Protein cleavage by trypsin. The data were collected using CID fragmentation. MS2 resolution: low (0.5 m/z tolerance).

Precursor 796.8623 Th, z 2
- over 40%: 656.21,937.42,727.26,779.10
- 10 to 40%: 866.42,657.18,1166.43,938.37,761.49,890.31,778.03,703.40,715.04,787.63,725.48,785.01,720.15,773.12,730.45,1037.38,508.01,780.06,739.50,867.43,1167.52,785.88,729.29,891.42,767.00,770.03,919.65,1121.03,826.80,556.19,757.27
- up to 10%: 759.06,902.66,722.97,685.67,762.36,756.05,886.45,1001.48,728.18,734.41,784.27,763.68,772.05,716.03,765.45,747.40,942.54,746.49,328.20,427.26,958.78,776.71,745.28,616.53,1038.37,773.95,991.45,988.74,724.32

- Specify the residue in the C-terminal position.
  H, that is, histidine.

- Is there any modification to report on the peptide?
  Yes: carbamidomethylation on C11.

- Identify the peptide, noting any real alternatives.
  {"DVLVEFYAPWC[Carbamidomethyl]GH": "99%"}

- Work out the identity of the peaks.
  b(3) 328.20
b(4) 427.26
b(5) 556.19
y(5) 656.21
y(5) isotope 657.18
b(6) 703.40
y(6) 727.26
y(6) isotope 728.18
y(12)++ 739.50
b(7) 866.42
b(7) isotope 867.43
y(7) 890.31
y(7) isotope 891.42
b(8) 937.42
b(8) isotope 938.37
y(8) 1037.38
y(8) isotope 1038.37
y(9) 1166.43
y(9) isotope 1167.52

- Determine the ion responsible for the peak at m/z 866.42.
  m/z 866.42: b(7), the first 7 residues (DVLVEFY), charge 1+.